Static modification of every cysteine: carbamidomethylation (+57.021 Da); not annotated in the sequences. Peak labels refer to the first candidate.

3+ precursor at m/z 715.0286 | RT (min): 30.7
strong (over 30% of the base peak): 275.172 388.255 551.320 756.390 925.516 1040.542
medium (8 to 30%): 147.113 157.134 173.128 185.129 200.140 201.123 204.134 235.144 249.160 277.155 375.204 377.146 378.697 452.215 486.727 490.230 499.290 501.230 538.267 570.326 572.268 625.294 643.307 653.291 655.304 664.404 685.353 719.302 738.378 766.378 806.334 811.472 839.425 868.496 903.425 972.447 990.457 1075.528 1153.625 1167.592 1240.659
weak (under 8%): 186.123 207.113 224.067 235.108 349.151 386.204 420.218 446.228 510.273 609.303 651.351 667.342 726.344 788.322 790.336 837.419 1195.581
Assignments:
- 147.113: y1 +K
- 204.134: y2 +G
- 275.172: y3 +A
- 388.255: y4 +I
- 551.320: y5 +Y
- 664.404: y6 +I
- 811.472: y7 +F
- 868.496: y8 +G
- 925.516: y9 +G
- 1040.542: y10 +D
- 1153.625: y11 +L
- 1240.659: y12 +S
- 185.129: b2 +IA
- 499.290: b5 +KGE
- 570.326: b6 +A
- 685.353: b7 +D
- 756.390: b8 +A
- 378.697: b8^2+
- 903.425: b9 +M[+15.9949]
- 452.215: b9^2+
- 990.457: b10 +S
- 186.123: y2-H2O
- 277.155: b6-NH3^2+
- 667.342: b7-H2O
- 738.378: b8-H2O
- 839.425: b9-CH4SO
- 972.447: b10-H2O
- 486.727: b10-H2O^2+
- 157.134: a2
- 173.128: int(SL-CO)
- 200.140: int(AK)
- 201.123: int(SL)
- 375.204: int(GGFI)
- 377.146: int(DGGF)
- 386.204: int(AKGE)
Matches:
  IAKGEADAM[+15.9949]SLDGGFIYIAGK, 99%
Calculated mass: 2142.0667 Da
Mass error: -1.3 ppm
Matched intensity: 73%
Order not fixed by the main ion series: I1-A2, K3-E5

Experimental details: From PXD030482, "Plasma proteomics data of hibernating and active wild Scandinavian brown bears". The sample derives from Ursus arctos arctos. Conditions of this sample: material: blood plasma (EDTA); extract: 50K MWCO filter permeate. The sample was digested using trypsin. MS/MS on Q Exactive HF, fragmentation by HCD.